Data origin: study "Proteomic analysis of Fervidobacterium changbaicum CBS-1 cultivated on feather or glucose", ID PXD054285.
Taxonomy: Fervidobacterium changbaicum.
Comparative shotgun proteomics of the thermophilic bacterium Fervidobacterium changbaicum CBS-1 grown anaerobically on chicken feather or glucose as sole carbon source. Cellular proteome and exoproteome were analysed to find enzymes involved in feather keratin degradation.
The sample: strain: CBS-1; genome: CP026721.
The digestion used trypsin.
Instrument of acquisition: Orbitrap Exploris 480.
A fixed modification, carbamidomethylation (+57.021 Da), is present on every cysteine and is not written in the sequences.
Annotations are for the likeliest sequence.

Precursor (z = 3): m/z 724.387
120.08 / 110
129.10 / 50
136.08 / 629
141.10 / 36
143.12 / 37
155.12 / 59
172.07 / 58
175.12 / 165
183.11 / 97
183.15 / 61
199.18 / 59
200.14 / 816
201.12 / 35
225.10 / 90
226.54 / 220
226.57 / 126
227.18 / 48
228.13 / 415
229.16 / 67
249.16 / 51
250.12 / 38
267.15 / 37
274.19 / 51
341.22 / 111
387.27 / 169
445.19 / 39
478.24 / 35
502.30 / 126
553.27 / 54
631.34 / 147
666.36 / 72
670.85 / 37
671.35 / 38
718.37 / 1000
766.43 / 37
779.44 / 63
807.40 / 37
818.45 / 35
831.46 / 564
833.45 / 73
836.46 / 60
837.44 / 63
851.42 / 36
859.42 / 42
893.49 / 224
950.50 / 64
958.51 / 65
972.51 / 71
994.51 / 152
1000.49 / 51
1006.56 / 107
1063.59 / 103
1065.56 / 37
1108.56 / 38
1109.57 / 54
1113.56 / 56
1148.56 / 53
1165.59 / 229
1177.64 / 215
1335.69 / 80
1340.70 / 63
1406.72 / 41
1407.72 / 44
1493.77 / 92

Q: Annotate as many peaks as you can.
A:
y1+ 175.12
y2+ 274.19
y3+ 387.27
y4+ 502.30
y5+ 631.34
y6+ 718.37
y7+ 831.46
y8+ 994.51
y9+ 1108.56
y10+ 1165.59
y12+ 1335.69
y13+ 1406.72
y14+ 1493.77
y16++ 859.42
y18++ 972.51
b2+ 228.13
b3+ 341.22
b8+ 836.46
b9+ 893.49
b10+ 1006.56
b11+ 1063.59
b12+ 1177.64
b13+ 1340.70
b13++ 670.85
y10-NH3+ 1148.56
y15-NH3++ 807.40
b8-H2O+ 818.45
a2+ 200.14
internal-GN 172.07
internal-LS-H2O 183.11
internal-II-CO 199.18
internal-LS 201.12
internal-SH 225.10
internal-II 227.18
internal-LSED 445.19
Y immonium 136.08
b13++ M+1 671.35
y13+ M+1 1407.72

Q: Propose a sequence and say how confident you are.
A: NIILSHSAGIGNYLSEDIVR (99%)

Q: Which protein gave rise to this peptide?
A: Histidine ammonia-lyase (hutH, A0ABX5QPU1), residues 87 to 106.

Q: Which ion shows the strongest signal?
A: What appears at m/z 718.37 is y6+, namely the last 6 residues (SEDIVR), charge 1+.

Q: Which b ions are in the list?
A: b2, b3, b8, b9, b10, b11, b12 and b13.

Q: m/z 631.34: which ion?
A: mz=631.34; ion=y5+; description=the last 5 residues (EDIVR), charge 1+